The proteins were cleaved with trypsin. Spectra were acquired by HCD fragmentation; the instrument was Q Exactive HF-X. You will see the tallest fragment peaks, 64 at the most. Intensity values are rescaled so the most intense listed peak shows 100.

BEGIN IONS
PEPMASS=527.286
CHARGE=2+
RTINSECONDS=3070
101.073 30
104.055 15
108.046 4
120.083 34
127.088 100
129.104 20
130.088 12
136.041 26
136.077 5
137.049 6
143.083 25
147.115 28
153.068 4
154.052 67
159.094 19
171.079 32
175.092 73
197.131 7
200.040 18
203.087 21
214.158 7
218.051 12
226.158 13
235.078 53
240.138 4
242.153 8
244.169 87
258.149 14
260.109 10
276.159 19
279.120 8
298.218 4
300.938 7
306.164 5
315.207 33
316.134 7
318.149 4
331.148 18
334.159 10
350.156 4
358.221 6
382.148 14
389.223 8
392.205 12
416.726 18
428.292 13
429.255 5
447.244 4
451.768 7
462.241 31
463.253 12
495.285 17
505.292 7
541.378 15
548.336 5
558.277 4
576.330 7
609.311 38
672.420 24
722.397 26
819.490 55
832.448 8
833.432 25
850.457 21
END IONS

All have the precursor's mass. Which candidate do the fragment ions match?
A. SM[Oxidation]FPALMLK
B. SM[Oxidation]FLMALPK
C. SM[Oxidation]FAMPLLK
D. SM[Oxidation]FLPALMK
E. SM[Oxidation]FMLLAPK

The answer is E, SM[Oxidation]FMLLAPK. The counts of b and y ions that match are 5 for A, 7 for B, 5 for C, 5 for D and 9 for E.

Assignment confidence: 99%
Identified fragments:
* 244.169 = y_2+
* 819.490 = y_7+
* 235.078 = b_2+
* 120.083 = imm. F
* 315.207 = y_3+
* 171.079 = b_2-CH4SO+
* 147.115 = y_1+
* 672.420 = y_6+
* 129.104 = y_1-H2O+
* 495.285 = precursor-CH4SO++
* 541.378 = y_5+
* 104.055 = imm. M
* 382.148 = b_3+
* 428.292 = y_4+
* 226.158 = y_2-H2O+
* 392.205 = int(FML)
* 130.088 = y_1-NH3+
* 505.292 = int(FMLL)
* 358.221 = int(MLL)
* 429.255 = int(MLLA)
* 298.218 = int(LLA)
* 318.149 = b_3-CH4SO+